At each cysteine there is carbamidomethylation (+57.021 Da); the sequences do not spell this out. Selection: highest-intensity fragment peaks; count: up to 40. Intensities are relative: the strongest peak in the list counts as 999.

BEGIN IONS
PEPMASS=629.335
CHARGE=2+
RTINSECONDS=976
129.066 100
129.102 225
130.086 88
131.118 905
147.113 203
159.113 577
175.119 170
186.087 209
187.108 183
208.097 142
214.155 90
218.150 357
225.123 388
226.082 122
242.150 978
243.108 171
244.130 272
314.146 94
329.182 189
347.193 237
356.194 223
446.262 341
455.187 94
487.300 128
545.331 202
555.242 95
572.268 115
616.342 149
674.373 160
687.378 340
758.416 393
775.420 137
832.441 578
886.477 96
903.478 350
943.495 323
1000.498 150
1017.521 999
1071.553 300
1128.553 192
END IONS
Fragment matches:
mz,ion
159.11,a2
758.42,y7
687.38,y6
943.50,y9
1071.55,y11
244.13,b3
186.09,int GAG
187.11,b2
175.12,y1
616.34,y5
487.30,y4
886.48,y8
314.15,int GAGQ
Possible sequences:
- SVGAGQAAEIQAR, probability 90%
Mods: none
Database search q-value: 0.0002
Precursor neutral mass: 1256.655 Da

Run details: The enzyme used for digestion was trypsin. Fragmentation was carried out by HCD, with Q Exactive HF as the instrument.